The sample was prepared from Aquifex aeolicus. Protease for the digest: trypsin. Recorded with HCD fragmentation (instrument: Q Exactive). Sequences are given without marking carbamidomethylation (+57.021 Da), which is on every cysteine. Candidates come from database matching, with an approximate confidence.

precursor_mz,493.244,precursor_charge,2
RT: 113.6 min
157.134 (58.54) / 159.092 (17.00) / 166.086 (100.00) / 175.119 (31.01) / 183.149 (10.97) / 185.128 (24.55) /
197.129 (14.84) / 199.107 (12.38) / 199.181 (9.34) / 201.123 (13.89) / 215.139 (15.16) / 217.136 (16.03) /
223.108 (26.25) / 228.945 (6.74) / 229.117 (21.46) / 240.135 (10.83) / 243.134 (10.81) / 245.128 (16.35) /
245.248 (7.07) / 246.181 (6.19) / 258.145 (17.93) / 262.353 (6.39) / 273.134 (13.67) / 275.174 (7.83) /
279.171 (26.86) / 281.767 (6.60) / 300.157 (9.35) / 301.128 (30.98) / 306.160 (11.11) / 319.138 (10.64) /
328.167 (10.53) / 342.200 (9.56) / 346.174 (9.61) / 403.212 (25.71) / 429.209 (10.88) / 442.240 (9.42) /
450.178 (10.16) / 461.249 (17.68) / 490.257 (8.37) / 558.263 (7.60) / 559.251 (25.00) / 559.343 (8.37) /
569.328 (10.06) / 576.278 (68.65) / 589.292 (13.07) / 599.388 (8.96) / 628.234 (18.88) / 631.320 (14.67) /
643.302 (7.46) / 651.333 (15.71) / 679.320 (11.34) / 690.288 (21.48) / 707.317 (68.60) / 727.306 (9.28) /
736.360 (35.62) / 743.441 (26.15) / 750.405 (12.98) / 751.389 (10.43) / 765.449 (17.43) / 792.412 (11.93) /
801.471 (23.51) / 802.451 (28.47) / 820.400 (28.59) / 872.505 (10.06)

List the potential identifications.
1) KEGNFMIF [very strong, 98%]

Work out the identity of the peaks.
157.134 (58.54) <?> / 159.092 (17.00) <?> / 166.086 (100.00) <y1> / 175.119 (31.01) <?> / 183.149 (10.97) <?> / 185.128 (24.55) <?> /
197.129 (14.84) <?> / 199.107 (12.38) <?> / 199.181 (9.34) <?> / 201.123 (13.89) <?> / 215.139 (15.16) <?> / 217.136 (16.03) <?> /
223.108 (26.25) <?> / 228.945 (6.74) <?> / 229.117 (21.46) <?> / 240.135 (10.83) <b2-H2O> / 243.134 (10.81) <?> / 245.128 (16.35) <?> /
245.248 (7.07) <?> / 246.181 (6.19) <?> / 258.145 (17.93) <b2> / 262.353 (6.39) <?> / 273.134 (13.67) <?> / 275.174 (7.83) <?> /
279.171 (26.86) <y2> / 281.767 (6.60) <?> / 300.157 (9.35) <?> / 301.128 (30.98) <?> / 306.160 (11.11) <?> / 319.138 (10.64) <int(GNF)> /
328.167 (10.53) <?> / 342.200 (9.56) <?> / 346.174 (9.61) <?> / 403.212 (25.71) <?> / 429.209 (10.88) <b4> / 442.240 (9.42) <?> /
450.178 (10.16) <int(GNFM)> / 461.249 (17.68) <?> / 490.257 (8.37) <?> / 558.263 (7.60) <b5-H2O> / 559.251 (25.00) <b5-NH3> / 559.343 (8.37) <?> /
569.328 (10.06) <?> / 576.278 (68.65) <b5> / 589.292 (13.07) <?> / 599.388 (8.96) <?> / 628.234 (18.88) <?> / 631.320 (14.67) <?> /
643.302 (7.46) <?> / 651.333 (15.71) <?> / 679.320 (11.34) <a6> / 690.288 (21.48) <b6-NH3> / 707.317 (68.60) <b6> / 727.306 (9.28) <?> /
736.360 (35.62) <?> / 743.441 (26.15) <?> / 750.405 (12.98) <?> / 751.389 (10.43) <?> / 765.449 (17.43) <?> / 792.412 (11.93) <a7> /
801.471 (23.51) <?> / 802.451 (28.47) <?> / 820.400 (28.59) <b7> / 872.505 (10.06) <?>

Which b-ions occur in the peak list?
b2, b4, b5, b6 and b7.

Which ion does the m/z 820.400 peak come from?
mz=820.400; ion=b7; description=the first 7 residues (KEGNFMI), charge 1+

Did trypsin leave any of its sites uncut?
Total missed: 1 (after K1).